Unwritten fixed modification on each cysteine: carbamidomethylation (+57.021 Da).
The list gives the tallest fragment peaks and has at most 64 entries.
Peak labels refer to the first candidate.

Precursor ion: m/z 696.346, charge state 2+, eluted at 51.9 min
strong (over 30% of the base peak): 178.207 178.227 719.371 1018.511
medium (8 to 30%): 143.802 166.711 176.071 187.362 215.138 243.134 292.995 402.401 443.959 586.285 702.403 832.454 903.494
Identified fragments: y5 = 719.371 | y6 = 832.454 | y7 = 903.494 | y8 = 1018.511 | b2 = 243.134 | a2 = 215.138
Peptide call: ELMDAITK(gg)DNK (prob. 75%); alternatively ELMDAITKDNK(gg) (prob. 20%)
Source protein: Ubiquitin carboxyl-terminal hydrolase 38 (USP38, Q8NB14) | Location: 975-985 | Protein's organism: Homo sapiens

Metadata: The sample is from Homo sapiens. Sample conditions: strain: HEK293T; material: cells; extract: K-ε-GG ubiquitin remnant peptide enrichment. Enzyme: trypsin. For these measurements the instrument was Orbitrap Fusion Lumos and fragmentation was done by HCD.